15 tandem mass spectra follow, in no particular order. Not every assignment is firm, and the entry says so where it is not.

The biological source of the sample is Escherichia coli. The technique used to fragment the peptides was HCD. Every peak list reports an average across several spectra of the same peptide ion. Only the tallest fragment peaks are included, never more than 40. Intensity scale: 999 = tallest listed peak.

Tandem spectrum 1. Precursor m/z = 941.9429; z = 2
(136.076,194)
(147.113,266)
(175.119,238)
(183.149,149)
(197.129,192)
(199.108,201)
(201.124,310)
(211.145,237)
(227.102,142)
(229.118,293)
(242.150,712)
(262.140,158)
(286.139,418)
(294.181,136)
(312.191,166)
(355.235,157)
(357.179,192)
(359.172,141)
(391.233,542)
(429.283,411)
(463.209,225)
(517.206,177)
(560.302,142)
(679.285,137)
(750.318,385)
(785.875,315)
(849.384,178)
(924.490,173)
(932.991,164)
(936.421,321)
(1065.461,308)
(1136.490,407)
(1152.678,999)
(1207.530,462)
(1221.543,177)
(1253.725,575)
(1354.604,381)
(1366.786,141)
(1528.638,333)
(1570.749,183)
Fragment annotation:
175.12: y1 +R
463.21: y3 +C[+57.0215]Q
679.29: y5 +TD
750.32: y6 +A
849.38: y7 +V
936.42: y8 +S
1065.46: y9 +E
1136.49: y10 +A
1207.53: y11 +A
1354.60: y12 +F
1528.64: y13 +C[+71.0371]
242.15: b3 +AAV
355.24: b4 +L
Top candidate: AAVLC[+71.0371]FAAESVATDC[+57.0215]QR
Probability: 99%
Mods: propionamide on C5 and carbamidomethylation on C15
Calculated mass: 1881.8713 Da
Share of listed intensity explained: 37%

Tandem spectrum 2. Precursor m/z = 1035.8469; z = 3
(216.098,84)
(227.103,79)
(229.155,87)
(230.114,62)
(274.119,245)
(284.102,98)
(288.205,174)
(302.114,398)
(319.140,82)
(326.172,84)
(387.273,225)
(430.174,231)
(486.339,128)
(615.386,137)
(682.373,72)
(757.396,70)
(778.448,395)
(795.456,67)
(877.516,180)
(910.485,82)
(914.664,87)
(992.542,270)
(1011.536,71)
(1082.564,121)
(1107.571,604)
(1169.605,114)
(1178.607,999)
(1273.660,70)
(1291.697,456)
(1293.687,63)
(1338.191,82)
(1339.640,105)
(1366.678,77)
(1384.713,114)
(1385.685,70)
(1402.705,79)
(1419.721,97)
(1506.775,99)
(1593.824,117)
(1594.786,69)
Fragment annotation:
288.21: y2 +LR
387.27: y3 +V
486.34: y4 +V
615.39: y5 +E
778.45: y6 +Y
877.52: y7 +V
992.54: y8 +D
1107.57: y9 +D
1178.61: y10 +A
1291.70: y11 +L
1594.79: y14 +SSQ[+0.9840]
1402.71: y25++
302.11: b2 +DW
430.17: b3 +Q
284.10: b2-H2O
274.12: a2
227.10: int(PE)
326.17: int(PEV)
682.37: int(PEVKLD)
Top candidate: DWQPEVKLDLDTASSQ[+0.9840]LADDVYEVVLR
Probability: 75%
Close rivals: DWQ[+0.9840]PEVKLDLDTASSQLADDVYEVVLR (prob. 25%)

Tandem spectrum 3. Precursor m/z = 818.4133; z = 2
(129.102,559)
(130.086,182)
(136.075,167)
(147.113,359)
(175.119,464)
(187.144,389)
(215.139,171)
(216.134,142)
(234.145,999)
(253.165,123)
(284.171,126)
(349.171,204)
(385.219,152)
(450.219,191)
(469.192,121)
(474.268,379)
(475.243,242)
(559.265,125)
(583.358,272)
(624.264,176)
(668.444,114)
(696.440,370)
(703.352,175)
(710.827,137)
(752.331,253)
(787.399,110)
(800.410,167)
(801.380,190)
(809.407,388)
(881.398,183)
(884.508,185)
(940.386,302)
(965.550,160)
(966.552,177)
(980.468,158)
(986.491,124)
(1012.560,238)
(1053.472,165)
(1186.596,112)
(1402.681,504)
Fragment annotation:
147.11: y1 +K
234.15: y2 +S
349.17: y3 +D
450.22: y4 +T
624.26: y5 +C[+71.0371]
752.33: y7 +GA
940.39: y9 +GM
1053.47: y10 +I
385.22: b3 +LRD
583.36: b5 +VV
696.44: b6 +I
884.51: b8 +GM
1012.56: b10 +GA
1186.60: b11 +C[+71.0371]
1402.68: b13 +TD
129.10: y1-H2O
130.09: y1-NH3
216.13: y2-H2O
253.17: b2-NH3
668.44: a6
809.41: precursor-H2O++
Top candidate: LRDVVIGMGAC[+71.0371]TDSK
Probability: 99%
Mods: propionamide on C11
Calculated mass: 1634.8120 Da
Share of listed intensity explained: 61%

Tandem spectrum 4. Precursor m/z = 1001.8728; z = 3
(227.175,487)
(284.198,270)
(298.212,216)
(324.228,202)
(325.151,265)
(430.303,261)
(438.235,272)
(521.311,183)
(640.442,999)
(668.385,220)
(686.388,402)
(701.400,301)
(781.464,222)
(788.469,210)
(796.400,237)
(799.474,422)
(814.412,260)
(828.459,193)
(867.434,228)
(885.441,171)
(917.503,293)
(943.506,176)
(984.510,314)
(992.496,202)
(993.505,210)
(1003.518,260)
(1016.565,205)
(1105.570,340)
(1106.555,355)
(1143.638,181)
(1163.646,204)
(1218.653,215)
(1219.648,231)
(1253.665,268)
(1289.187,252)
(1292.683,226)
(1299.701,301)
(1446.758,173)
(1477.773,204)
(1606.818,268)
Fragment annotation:
828.46: y7
943.51: y8 +N[+0.9840]
1106.56: y9 +Y
1219.65: y10 +L
1446.76: y12 +NL
1143.64: y20++
1253.67: y22++ +GY
1289.19: y23++ +A
227.18: b2 +LL
298.21: b3 +A
Top candidate: LLAEAGYTADKPLTINLLYN[+0.9840]TSDLHKK
Probability: 85%
Close rivals: LLAEAGYTADKPLTIN[+0.9840]LLYNTSDLHKK (prob. 5%)
Mods: deamidation on N20
Calculated mass: 3002.5965 Da
Share of listed intensity explained: 23%

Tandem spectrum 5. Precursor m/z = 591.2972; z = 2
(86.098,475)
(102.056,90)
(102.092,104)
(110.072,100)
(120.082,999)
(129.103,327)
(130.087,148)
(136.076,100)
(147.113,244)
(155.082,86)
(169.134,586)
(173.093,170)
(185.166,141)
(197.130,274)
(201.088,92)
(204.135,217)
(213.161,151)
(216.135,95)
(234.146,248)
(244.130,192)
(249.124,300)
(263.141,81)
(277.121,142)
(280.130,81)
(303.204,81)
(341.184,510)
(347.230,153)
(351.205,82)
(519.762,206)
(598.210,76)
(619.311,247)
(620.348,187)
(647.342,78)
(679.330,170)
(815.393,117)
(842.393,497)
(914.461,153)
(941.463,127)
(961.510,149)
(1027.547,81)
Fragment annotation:
147.11: y1 +K
204.14: y2 +G
303.20: y3 +V
201.09: b2 +EA
129.10: y1-H2O
130.09: y1-NH3
280.13: b3-H2O
102.06: a1
173.09: a2
86.10: immonium L/I
136.08: immonium Y
Top candidate: EAPVYAC[+31.9898]LVGK
Probability: 90%
Mods: dioxidation on C7
Calculated mass: 1180.5798 Da
Share of listed intensity explained: 24%

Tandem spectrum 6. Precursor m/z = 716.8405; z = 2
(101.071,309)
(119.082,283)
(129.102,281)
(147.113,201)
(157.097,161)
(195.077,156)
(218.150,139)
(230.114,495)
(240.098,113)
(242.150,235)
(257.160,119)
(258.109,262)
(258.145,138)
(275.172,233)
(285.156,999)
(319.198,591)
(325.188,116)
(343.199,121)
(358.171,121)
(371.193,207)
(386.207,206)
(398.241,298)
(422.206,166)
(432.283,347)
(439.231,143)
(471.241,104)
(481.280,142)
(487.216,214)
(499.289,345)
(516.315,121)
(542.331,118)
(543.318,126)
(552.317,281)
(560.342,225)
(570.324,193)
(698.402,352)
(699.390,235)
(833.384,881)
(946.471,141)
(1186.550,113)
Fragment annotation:
147.11: y1 +K
422.21: y3 +TM[+43.0058]
833.38: y7
946.47: y8 +I
230.11: b2 +TQ
358.17: b3 +Q
487.22: b4 +E
129.10: y1-H2O
1186.55: y10-NH3
325.19: int(IPN)
371.19: int(QEI)
101.07: immonium Q
Top candidate: TQQEIPNAETM[+43.0058]K
Probability: 99%
Mods: carbamylation on M11
Calculated mass: 1431.6664 Da
Share of listed intensity explained: 32%

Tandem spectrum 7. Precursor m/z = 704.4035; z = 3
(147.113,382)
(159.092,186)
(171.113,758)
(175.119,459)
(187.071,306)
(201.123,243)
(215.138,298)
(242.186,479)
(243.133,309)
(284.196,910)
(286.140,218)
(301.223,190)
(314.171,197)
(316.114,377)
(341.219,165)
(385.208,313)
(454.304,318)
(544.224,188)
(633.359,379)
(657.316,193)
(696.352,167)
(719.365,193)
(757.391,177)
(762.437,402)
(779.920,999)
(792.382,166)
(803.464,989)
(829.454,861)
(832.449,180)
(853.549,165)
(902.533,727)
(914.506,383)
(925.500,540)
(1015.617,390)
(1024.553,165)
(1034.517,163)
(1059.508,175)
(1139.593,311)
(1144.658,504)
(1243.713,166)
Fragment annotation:
147.11: y1 +K
633.36: y5
803.46: y7 +GI
902.53: y8 +V
1015.62: y9 +I
1144.66: y10 +E
1243.71: y11 +V
779.92: y14++ +GEE
829.45: y15++ +V
914.51: y16++ +K[+42.0106]
171.11: b2 +GI
284.20: b3 +I
454.30: b4 +K[+42.0106]
187.07: int(GE)
215.14: int(EI-CO)
242.19: int(IK)
243.13: int(EI)
286.14: int(VGE)
316.11: int(GEE)
Top candidate: GIIK[+42.0106]VGEEVEIVGIKETQK
Probability: 99%
Mods: acetylation on K4
Calculated mass: 2110.1885 Da
Share of listed intensity explained: 66%

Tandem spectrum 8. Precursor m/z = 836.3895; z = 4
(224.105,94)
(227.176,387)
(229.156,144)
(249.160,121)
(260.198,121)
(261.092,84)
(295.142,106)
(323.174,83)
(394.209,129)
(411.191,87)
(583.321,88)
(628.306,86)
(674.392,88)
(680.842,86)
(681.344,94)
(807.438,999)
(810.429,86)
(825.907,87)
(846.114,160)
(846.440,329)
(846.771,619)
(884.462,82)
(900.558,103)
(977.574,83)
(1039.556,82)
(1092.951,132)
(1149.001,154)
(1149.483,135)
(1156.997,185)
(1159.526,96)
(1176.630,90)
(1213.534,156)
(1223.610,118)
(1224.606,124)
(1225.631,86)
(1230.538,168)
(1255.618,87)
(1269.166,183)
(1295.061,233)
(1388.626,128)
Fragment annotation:
260.20: y2 +IK
674.39: y5 +REE
900.56: y7 +II
825.91: y11++
227.18: b2 +LI
Top candidate: LIAGPSVYIC[+57.0215]DEC[+57.0215]VDLC[+305.0682]NDIIREEIK
Probability: 60%

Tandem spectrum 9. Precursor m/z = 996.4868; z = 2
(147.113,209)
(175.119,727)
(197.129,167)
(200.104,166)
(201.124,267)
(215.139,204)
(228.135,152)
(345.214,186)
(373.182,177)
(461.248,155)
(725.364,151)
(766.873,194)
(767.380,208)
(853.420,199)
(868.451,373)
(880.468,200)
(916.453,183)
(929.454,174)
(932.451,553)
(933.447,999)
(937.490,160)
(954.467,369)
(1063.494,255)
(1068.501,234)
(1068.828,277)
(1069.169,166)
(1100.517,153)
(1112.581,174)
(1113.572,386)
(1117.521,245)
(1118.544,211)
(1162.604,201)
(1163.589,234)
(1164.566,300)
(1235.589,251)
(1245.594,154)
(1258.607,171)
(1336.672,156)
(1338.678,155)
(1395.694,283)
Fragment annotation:
147.11: y1 +K
933.45: y8
201.12: b2 +LS
1113.57: y10-CH4SO
Top candidate: LSLGDLDTLMPQ[+0.9840]DM[+15.9949]INAK
Probability: 50%
Close rivals: LSLGDLDTLMPQDM[+15.9949]IN[+0.9840]AK (prob. 10%)

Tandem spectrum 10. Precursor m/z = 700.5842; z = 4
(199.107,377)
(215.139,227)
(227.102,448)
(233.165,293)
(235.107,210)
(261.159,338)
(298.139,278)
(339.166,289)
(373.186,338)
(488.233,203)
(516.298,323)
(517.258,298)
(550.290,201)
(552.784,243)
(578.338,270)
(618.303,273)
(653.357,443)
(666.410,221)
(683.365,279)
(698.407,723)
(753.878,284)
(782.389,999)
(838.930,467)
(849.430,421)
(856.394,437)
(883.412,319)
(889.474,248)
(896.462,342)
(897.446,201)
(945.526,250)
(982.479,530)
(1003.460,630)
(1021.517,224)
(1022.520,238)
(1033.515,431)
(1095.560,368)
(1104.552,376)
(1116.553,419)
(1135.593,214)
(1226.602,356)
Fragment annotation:
516.30: y4
653.36: y5 +H
883.41: y7 +DD
982.48: y8 +V
1095.56: y9 +I
1226.60: y10 +M
849.43: y14++
Top candidate: PQETTM[+15.9949]PEATPFQVMIVDDHPLMR
Probability: 85%
Mods: oxidation on M6
Calculated mass: 2798.3078 Da
Share of listed intensity explained: 20%

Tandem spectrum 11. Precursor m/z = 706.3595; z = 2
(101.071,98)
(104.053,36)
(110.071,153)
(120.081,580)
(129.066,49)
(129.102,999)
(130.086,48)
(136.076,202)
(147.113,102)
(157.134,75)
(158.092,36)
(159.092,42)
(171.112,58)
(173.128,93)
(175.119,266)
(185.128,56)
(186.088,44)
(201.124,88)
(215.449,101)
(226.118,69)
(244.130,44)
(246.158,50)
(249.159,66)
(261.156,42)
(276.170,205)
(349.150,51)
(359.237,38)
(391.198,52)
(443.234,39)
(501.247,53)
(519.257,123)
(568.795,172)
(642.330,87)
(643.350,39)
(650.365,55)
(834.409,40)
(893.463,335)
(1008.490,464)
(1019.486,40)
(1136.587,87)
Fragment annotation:
175.12: y1 +R
246.16: y2 +A
359.24: y3 +L
650.37: y5 +YQ
893.46: y7 +WG
1008.49: y8 +D
1136.59: y9 +K
568.80: y9++
642.33: y10++ +F
129.07: b2 +GA
519.26: b5 +FKD
158.09: y1-NH3
501.25: b5-H2O
101.07: a2
157.13: int(LA-CO)
185.13: int(LA)
244.13: int(KD)
276.17: int(FK)
349.15: int(GYQ)
391.20: int(FKD)
120.08: immonium F
136.08: immonium Y
159.09: immonium W
Top candidate: GAFKDWGYQLAR
Probability: 99%
Mods: none
Calculated mass: 1410.7044 Da
Share of listed intensity explained: 61%

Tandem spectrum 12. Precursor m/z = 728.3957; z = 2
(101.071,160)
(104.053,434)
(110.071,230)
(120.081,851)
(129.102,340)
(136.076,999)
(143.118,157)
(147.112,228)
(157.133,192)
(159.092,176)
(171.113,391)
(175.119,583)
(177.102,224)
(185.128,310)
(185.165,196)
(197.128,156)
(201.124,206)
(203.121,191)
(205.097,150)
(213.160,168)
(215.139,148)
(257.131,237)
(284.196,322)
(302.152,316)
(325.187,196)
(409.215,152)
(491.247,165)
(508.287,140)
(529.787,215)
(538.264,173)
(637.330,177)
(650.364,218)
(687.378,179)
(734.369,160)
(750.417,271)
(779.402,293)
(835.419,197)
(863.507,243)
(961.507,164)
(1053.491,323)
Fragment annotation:
175.12: y1 +R
538.26: y4 +FSE
637.33: y5 +V
750.42: y6 +L
863.51: y7 +I
205.10: b2 +GF
177.10: a2
120.08: immonium F
Top candidate: GFSTSLILVFSER
Probability: 99%
Mods: none
Calculated mass: 1454.7769 Da
Share of listed intensity explained: 25%

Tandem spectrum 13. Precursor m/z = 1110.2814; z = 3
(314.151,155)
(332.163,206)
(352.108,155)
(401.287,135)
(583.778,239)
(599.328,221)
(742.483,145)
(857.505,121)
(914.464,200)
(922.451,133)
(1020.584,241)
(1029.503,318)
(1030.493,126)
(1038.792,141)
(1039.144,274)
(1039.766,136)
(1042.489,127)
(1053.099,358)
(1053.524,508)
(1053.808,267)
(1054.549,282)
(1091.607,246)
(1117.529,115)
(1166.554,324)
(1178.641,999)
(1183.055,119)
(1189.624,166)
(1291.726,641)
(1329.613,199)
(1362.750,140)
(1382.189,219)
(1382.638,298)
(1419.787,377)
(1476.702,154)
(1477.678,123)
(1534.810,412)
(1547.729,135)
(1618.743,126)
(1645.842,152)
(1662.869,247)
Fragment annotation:
401.29: y3 +LLR
742.48: y6 +LLD
857.51: y7 +D
1091.61: y9 +AY
1178.64: y10 +S
1291.73: y11 +I
1362.75: y12 +A
1419.79: y13 +G
1534.81: y14 +D
1662.87: y15 +Q
1645.84: y15-NH3
Top candidate: LTPQRLEVLRLM[+15.9949]SLQDGAISAYDLLDLLR
Probability: 85%
Mods: oxidation on M12
Calculated mass: 3327.8224 Da
Share of listed intensity explained: 37%

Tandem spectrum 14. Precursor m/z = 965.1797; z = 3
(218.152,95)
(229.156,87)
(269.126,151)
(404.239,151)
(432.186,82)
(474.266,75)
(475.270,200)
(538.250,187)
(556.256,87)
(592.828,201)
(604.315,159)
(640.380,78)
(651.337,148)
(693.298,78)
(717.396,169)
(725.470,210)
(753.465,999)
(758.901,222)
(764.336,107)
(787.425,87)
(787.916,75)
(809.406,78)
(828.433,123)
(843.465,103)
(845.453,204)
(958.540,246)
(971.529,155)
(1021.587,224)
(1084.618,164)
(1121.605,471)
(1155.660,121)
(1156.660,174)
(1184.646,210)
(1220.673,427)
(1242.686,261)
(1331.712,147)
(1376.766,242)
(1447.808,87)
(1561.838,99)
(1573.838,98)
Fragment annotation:
218.15: y2 +AK
475.27: y4 +AW
604.32: y5 +E
717.40: y6 +L
845.45: y7 +Q
958.54: y8 +L
1121.61: y9 +Y
1220.67: y10 +V
1376.77: y12 +GV
1447.81: y13 +A
640.38: b6
753.47: b7 +L
1021.59: b10 +PGN
1184.65: b11 +Y
592.83: b11++
1331.71: b12 +F
787.92: b15++ +N[+0.9840]AG
828.43: y7-NH3
725.47: a7
1156.66: a11
269.13: int(PGN)
432.19: int(PGNY)
Top candidate: RLAIEGLPGNYFN[+0.9840]AGVVYLQLEAWAK
Probability: 99%
Mods: deamidation on N13
Calculated mass: 2892.5174 Da
Share of listed intensity explained: 68%

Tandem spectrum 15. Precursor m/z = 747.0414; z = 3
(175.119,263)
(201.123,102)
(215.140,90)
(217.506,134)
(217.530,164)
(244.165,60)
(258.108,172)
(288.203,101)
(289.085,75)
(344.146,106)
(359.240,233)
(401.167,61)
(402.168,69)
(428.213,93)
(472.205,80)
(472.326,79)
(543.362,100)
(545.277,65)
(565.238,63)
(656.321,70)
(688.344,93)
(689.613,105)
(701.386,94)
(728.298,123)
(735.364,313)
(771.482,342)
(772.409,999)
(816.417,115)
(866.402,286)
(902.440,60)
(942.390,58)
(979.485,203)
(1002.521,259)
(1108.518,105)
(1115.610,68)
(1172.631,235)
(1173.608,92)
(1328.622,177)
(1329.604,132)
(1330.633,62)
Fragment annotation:
175.12: y1 +R
288.20: y2 +L
359.24: y3 +A
472.33: y4 +L
543.36: y5 +A
344.15: b3 +IDD
656.32: b7
201.12: a2
Top candidate: IDDVAAAAGTVGYELM[+15.9949]CALALR
Probability: 90%
Mods: oxidation on M16
Calculated mass: 2238.1024 Da
Share of listed intensity explained: 17%